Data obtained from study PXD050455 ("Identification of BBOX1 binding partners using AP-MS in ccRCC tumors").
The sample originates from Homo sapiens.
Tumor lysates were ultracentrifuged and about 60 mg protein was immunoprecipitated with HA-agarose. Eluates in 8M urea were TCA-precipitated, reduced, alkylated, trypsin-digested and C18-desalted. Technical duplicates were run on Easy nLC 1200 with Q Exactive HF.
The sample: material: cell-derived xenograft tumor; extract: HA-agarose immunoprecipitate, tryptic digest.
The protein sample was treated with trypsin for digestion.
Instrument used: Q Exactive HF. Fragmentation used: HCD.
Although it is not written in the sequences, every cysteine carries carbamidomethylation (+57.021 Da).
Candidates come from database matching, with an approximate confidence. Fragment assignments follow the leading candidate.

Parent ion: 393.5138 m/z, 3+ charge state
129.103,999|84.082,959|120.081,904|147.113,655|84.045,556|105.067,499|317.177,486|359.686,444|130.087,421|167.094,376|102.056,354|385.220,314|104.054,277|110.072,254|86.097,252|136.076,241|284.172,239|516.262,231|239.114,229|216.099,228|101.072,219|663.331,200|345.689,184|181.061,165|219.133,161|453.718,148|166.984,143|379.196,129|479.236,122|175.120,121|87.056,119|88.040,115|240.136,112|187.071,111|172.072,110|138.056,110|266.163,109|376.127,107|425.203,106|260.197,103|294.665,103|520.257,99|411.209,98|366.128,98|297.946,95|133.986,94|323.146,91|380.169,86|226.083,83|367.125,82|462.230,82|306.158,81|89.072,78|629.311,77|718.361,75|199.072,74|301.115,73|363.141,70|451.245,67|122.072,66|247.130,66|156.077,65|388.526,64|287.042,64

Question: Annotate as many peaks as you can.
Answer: 84.05 = E-H2O immonium, 84.08 = K-NH3 immonium, 87.06 = N immonium, 101.07 = Q immonium, 102.06 = E immonium, 104.05 = M immonium, 110.07 = H immonium, 120.08 = F immonium, 129.10 = y1-H2O, 130.09 = y1-NH3, 147.11 = y1, 199.07 = b2-NH3, 216.10 = b2, 266.16 = y2-H2O, 284.17 = y2, 301.12 = int NGE, 385.22 = y3, 425.20 = y7++, 516.26 = y4, 663.33 = y5

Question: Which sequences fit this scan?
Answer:
1. SQNGEFMTHK	99%

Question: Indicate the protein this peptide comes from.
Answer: Caldesmon (CALD1, Q05682), residues 493 to 502.